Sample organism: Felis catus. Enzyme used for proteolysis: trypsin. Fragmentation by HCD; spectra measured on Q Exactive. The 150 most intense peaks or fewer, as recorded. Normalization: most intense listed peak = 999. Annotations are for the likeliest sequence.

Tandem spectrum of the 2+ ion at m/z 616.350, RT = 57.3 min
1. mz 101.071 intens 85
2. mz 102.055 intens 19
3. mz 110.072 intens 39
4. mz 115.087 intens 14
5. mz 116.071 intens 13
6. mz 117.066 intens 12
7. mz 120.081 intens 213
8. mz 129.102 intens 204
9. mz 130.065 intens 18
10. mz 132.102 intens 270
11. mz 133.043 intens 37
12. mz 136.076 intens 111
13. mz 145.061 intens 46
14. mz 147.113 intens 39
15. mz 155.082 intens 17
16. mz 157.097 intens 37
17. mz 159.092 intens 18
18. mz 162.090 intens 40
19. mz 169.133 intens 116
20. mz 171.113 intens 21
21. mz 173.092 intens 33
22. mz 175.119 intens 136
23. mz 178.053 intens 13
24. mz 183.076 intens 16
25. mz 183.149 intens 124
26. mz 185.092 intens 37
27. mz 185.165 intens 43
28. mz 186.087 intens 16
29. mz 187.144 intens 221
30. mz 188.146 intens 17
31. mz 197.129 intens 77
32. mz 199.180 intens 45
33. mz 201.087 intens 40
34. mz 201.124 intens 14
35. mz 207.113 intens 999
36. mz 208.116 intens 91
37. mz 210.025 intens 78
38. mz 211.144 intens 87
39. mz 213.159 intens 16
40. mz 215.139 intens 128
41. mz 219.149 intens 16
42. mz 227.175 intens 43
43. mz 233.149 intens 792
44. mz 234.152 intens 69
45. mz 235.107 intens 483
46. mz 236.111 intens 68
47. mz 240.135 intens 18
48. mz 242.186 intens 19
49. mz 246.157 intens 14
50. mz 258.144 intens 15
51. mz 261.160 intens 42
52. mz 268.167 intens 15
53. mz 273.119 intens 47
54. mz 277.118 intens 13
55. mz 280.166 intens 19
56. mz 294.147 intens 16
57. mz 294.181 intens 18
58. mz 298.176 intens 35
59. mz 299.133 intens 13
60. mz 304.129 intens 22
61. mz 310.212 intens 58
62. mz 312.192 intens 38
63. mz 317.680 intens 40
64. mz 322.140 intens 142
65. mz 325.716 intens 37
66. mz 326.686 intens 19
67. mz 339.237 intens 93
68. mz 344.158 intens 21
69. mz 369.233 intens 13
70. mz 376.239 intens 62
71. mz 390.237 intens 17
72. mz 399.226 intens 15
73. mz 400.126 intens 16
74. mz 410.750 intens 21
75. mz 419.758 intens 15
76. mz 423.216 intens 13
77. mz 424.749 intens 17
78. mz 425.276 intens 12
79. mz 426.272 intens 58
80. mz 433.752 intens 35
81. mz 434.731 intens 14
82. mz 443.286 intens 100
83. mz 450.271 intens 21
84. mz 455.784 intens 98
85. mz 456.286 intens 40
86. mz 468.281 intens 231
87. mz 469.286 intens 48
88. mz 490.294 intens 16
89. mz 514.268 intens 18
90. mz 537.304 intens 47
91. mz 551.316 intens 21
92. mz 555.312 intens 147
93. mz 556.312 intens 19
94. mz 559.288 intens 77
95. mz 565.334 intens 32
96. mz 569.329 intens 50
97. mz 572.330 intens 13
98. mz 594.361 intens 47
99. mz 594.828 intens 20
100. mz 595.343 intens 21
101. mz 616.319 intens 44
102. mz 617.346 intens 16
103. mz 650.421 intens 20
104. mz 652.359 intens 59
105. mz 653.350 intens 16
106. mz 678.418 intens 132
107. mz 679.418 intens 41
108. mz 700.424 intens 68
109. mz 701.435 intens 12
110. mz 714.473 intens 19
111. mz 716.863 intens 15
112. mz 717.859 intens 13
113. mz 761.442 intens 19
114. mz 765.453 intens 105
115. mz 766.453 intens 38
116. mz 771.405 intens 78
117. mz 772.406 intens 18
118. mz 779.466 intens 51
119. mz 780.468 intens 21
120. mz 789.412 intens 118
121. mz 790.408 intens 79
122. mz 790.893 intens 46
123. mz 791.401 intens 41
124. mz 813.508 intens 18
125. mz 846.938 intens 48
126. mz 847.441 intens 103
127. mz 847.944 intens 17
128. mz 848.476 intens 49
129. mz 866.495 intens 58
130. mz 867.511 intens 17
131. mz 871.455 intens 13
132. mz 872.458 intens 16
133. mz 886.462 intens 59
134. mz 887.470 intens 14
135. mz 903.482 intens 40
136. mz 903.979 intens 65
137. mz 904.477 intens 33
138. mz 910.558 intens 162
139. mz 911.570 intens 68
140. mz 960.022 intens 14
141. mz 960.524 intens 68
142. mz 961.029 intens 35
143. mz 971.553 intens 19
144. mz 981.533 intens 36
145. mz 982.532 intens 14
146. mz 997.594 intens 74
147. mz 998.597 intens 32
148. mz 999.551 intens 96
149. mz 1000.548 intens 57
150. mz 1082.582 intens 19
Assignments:
imm E: 102.055
imm F: 120.081
y1+: 132.102
internal-SP-CO: 157.097
internal-PL-CO: 183.149
internal-SP: 185.092
a2+: 207.113
a2+ isotope: 208.116
internal-PL: 211.144
y2-H2O+: 215.139
y2+: 233.149
y2+ isotope: 234.152
b2+: 235.107
b2+ isotope: 236.111
internal-KE-H2O: 240.135
internal-LK: 242.186
internal-KE: 258.144
internal-SPL-H2O: 280.166
a3+: 294.147
internal-PIT-H2O: 294.181
internal-SPL: 298.176
b3-H2O+: 304.129
internal-PIT: 312.192
b3+: 322.140
internal-PLK: 339.237
y4-H2O+: 425.276
internal-SPLK: 426.272
b8-H2O++: 434.731
y4+: 443.286
y8++: 455.784
y8++ isotope: 456.286
internal-PLKE: 468.281
internal-PLKE isotope: 469.286
y9-H2O++: 490.294
b5-H2O+: 514.268
internal-PLKEP: 565.334
y5+: 572.330
internal-PLKEPI: 678.418
internal-PLKEPI isotope: 679.418
y6+: 700.424
b7-H2O+: 771.405
b7-H2O+ isotope: 772.406
b7+: 789.412
b7+ isotope: 790.408
y7+: 813.508
b8+: 886.462
b8+ isotope: 887.470
y8+: 910.558
a9+: 971.553
b9-H2O+: 981.533
b9-H2O+ isotope: 982.532
y9+: 997.594
y9+ isotope: 998.597
b9+: 999.551
b9+ isotope: 1000.548
b10-H2O+: 1082.582
Sequences that fit:
- SFSPLKEPITI (99%)
Modified residues: none | Chemical formula: C58H94N12O17 | Calculated monoisotopic mass: 1230.6860 Da | Bond coverage: 9 of 10 | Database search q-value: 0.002 | From protein: Peptidase M12B domain-containing protein (ADAMTS1, A0ABI7Y8T2) | Position in protein: 816-826 | Organism: Felis catus | Precursor neutral mass: 1230.685 Da